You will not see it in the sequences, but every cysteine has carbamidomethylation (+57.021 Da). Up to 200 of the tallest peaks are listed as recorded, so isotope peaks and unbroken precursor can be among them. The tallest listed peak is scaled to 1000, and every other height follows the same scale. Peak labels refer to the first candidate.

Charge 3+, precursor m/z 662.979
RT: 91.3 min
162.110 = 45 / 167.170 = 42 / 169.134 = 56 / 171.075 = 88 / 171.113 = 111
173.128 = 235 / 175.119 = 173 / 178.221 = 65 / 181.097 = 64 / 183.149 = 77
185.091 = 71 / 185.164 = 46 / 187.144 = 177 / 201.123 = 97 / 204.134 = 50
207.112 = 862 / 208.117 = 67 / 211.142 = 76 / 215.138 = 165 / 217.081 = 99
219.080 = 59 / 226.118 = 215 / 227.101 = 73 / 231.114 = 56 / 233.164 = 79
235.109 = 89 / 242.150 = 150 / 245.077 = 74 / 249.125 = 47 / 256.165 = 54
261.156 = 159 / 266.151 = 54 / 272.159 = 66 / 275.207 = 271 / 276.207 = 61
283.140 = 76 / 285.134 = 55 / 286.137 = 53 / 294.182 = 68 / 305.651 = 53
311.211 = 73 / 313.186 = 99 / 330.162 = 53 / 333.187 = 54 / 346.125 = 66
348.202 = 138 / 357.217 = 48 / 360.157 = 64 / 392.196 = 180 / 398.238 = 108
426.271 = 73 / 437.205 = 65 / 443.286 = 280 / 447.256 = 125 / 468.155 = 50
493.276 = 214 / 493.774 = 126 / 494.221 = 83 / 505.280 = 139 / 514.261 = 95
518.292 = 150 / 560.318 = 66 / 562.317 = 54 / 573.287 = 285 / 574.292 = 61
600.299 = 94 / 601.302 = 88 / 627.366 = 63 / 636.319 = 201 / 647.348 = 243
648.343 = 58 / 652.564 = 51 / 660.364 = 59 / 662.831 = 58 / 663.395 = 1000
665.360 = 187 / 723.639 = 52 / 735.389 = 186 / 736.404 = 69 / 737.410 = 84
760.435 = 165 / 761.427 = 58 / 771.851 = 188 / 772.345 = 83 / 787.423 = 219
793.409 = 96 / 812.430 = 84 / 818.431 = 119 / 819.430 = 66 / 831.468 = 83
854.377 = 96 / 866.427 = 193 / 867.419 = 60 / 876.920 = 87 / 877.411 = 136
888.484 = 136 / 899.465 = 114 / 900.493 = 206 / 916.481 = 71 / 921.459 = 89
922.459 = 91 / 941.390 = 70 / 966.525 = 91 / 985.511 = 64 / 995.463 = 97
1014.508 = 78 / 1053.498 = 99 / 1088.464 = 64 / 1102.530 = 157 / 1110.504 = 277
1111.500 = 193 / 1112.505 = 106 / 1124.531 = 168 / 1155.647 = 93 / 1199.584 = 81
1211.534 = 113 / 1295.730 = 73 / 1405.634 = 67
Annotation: 275.207 [y2], 447.256 [y4], 518.292 [y5], 665.360 [y6], 333.187 [y6++], 812.430 [y7], 899.465 [y8], 1014.508 [y9], 1405.634 [y12], 771.851 [y13++], 876.920 [y15++], 235.109 [b2], 1088.464 [b9], 647.348 [y6-H2O], 648.343 [y6-NH3], 207.112 [a2], 348.202 [int. PLH], 208.117 [a2 13C]
Putative peptide: SFPLHFDEN[Deamidated]SFFAGDKK
Certainty: 98%
Calculated mass: 1985.9159 Da
Share of listed intensity explained: 21%
Backbone bonds with an ion: 10 of 16
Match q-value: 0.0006
Source protein: ERO1-like protein alpha (ERO1A, Q96HE7)
Species: Homo sapiens
Measured neutral mass: 1985.915 Da

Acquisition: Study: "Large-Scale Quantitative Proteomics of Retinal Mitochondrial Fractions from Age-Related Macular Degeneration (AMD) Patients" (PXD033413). Organism(s): Homo sapiens. The sample: material: retinal pigment epithelium, organelle-enriched fraction; clinical group: early AMD (Minnesota Grading System stage 2). The digest was prepared with trypsin. Source instrument: Orbitrap Fusion Lumos.